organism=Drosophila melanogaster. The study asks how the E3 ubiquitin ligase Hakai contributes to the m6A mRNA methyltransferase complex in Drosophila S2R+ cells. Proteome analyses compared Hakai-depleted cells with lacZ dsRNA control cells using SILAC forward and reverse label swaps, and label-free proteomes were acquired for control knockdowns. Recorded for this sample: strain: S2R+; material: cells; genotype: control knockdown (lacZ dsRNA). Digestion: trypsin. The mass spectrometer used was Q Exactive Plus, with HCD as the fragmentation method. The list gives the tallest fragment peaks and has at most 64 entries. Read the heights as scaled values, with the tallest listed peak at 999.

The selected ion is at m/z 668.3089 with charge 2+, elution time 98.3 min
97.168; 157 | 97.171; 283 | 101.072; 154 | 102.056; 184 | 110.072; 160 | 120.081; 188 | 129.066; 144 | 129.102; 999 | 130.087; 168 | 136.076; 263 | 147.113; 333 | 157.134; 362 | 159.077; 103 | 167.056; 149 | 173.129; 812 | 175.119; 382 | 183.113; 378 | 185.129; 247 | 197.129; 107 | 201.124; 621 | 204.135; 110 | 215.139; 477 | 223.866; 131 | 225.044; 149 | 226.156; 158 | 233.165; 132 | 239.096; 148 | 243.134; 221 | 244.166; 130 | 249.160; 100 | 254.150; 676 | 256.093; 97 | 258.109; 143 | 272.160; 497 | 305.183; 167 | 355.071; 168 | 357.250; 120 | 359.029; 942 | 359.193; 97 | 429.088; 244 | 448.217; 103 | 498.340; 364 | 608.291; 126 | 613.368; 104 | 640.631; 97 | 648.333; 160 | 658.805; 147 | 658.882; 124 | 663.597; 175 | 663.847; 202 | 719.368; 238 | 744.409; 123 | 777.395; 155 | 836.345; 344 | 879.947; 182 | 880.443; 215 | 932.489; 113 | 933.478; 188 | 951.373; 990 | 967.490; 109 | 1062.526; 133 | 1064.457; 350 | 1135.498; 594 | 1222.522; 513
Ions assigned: 147.113 [y1]; 204.135 [y2]; 305.183 [y3]; 608.291 [y6]; 836.345 [y7]; 951.373 [y8]; 1064.457 [y9]; 1135.498 [y10]; 1222.522 [y11]; 201.124 [b2]; 272.160 [b3]; 129.102 [y1-18]; 130.087 [y1-17]; 183.113 [b2-18]; 254.150 [b3-18]; 173.129 [a2]; 244.166 [a3]; 157.134 [internal AL-28]; 159.077 [internal SA]; 185.129 [internal AL]
Best candidate: ISALDC[Nethylmaleimide]STDTGK
Est. probability: 99%
Formula: C54H90N14O23S
Precursor mass error: +0.6 ppm
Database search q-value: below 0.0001
From protein: Uncharacterized protein DmX (Rbcn-3A, Q24593)
Measured neutral mass: 1334.603 Da